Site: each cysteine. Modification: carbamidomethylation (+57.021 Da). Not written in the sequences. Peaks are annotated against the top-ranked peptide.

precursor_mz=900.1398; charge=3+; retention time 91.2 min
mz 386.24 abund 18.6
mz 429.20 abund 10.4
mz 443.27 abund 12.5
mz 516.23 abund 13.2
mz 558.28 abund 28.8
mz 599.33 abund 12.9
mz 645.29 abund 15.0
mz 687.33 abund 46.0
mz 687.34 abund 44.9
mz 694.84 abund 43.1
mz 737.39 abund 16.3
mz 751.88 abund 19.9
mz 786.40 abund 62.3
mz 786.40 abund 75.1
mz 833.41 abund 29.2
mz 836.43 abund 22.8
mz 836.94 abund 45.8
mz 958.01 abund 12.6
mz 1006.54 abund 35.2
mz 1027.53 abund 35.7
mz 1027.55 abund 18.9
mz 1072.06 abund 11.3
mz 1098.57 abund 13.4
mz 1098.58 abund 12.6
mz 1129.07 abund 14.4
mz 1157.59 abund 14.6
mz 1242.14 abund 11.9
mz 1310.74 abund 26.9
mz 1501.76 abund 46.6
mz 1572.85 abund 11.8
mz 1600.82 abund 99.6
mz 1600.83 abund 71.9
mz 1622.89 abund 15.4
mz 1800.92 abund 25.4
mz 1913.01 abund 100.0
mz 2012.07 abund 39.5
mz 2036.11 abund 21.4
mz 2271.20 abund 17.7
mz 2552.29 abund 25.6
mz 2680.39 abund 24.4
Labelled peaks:
386.24	y4
429.20	b4
443.27	y5
516.23	b5
558.28	y6
599.33	y12 2+
645.29	b6-H2O
687.33	y7
694.84	b14 2+
786.40	y8
833.41	b8
836.43	b17 2+
1006.54	b20 2+
1027.55	y10
1098.58	y11
1310.74	y13
1501.76	b15
1600.82	b16
1622.89	y17
1913.01	b19
2012.07	b20
2036.11	y21
2552.29	b26
Sequences that fit:
- DLAESFGLDKPSGALVAQLVEDGPAAK [0.99]
PTMs: none
Bond coverage: 15 of 26
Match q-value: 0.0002
Neutral mass: 2697.398 Da
Stretches of unproven order: D1-E4, G7-L8, D9-K10, P11-A14, Q18-L19, P24-A26

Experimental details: The proteins had been digested by trypsin. Instrument = timsTOF HT.